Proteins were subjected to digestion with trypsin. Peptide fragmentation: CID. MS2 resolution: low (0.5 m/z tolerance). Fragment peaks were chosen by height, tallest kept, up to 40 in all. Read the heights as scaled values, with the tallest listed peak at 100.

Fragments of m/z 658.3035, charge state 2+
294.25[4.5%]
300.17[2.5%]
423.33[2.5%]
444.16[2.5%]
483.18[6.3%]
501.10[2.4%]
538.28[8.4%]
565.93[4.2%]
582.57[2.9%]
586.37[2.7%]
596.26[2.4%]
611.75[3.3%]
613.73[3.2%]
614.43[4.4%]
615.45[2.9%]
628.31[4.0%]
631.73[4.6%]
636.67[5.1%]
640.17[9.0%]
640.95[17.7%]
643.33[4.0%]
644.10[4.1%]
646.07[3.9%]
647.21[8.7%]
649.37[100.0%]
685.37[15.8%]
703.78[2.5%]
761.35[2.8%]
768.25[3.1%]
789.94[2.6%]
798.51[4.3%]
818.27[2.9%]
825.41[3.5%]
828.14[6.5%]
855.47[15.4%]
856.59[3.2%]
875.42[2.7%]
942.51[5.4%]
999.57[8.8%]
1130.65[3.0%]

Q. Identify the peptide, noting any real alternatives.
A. QGMGSGLFDEFK (99%)

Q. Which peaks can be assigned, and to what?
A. y2 (294.25) | b3-NH3 (300.17) | y3 (423.33) | b5-NH3 (444.16) | y4 (538.28) | y10^2+ (565.93) | b7-NH3 (614.43) | parent-H2O^2+ (649.37) | y5 (685.37) | b8-NH3 (761.35) | y6 (798.51) | y7 (855.47) | y7 isotope (856.59) | b9-H2O (875.42) | y8 (942.51) | y9 (999.57) | y10 (1130.65)